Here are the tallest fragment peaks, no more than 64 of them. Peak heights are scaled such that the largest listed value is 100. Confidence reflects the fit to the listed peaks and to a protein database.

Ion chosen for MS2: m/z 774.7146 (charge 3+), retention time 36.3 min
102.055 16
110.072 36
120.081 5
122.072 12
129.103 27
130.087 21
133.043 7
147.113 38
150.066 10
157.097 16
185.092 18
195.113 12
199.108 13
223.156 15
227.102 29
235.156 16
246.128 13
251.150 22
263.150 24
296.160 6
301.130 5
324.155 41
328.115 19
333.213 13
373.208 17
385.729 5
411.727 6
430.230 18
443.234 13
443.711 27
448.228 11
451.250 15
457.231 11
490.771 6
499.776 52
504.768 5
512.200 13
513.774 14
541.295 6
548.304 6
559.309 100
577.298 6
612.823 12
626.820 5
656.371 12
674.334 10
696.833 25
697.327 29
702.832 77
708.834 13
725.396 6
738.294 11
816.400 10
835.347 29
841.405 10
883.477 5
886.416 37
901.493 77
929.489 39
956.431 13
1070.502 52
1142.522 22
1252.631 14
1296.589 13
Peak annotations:
- y1 +K, 147.11
- y3 +SV, 333.21
- y5 +PE, 559.31
- y6 +D, 674.33
- y8 +PD, 886.42
- y8++, 443.71
- y10 +PS, 1070.50
- y12 +PE, 1296.59
- y13++ +P, 697.33
- b5, 656.37
- b6 +C(+57.02), 816.40
- b7 +L, 929.49
- b8++ +P, 513.77
- b10 +PE, 1252.63
- b10++, 626.82
- y1-H2O, 129.10
- y1-NH3, 130.09
- y5-H2O, 541.30
- b8-H2O++, 504.77
- a1, 102.06
- a7, 901.49
- internal PPE, 324.16
- internal PDD, 328.12
- internal PSPDD, 512.20
- immonium C(cam), 133.04
Shortlist:
  ERKLEC(+57.02)LPPEPSPDDPESVK [99%]
Modified residues: carbamidomethylation on C6
Molecular formula: C99H160N26O36S
Calculated monoisotopic mass: 2321.1209 Da
Precursor error: +0.4 ppm
Share of listed intensity explained: 50%
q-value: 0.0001
Protein's organism: Mus musculus
Observed mass: 2321.122 Da

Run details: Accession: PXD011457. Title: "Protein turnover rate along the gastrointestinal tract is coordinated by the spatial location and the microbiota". Species of origin: Mus musculus. The sample: fraction: SAX fraction pH 3. The sample was digested using trypsin. How were the ions fragmented? By HCD.